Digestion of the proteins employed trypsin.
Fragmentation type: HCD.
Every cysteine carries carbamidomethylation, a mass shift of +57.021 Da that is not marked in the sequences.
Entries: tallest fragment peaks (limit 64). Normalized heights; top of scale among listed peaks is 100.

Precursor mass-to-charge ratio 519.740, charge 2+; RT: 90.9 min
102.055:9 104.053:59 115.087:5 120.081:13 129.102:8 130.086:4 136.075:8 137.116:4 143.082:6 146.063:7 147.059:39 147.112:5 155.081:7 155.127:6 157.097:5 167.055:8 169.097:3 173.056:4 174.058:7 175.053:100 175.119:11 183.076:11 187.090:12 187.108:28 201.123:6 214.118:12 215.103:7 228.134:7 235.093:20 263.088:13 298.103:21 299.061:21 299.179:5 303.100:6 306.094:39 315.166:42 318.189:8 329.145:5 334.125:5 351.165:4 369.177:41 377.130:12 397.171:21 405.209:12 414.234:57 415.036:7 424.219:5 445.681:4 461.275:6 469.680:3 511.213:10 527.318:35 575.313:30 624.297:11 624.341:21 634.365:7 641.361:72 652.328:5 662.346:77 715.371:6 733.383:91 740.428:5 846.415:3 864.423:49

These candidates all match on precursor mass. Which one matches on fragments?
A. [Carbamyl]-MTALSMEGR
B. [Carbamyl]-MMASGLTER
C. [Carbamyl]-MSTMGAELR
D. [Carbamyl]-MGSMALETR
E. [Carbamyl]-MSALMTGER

B
Matched b and y ions stand at 3 for A, 9 for B, 3 for C, 4 for D and 3 for E.

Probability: 99%
Assigned peaks: {"102.06": "imm E", "104.05": "imm M", "147.06": "a1", "175.05": "b1", "175.12": "y1", "306.09": "b2", "377.13": "b3", "405.21": "y3", "575.31": "y5", "662.35": "y6", "715.37": "y7-H2O", "733.38": "y7", "846.42": "y8-H2O", "864.42": "y8"}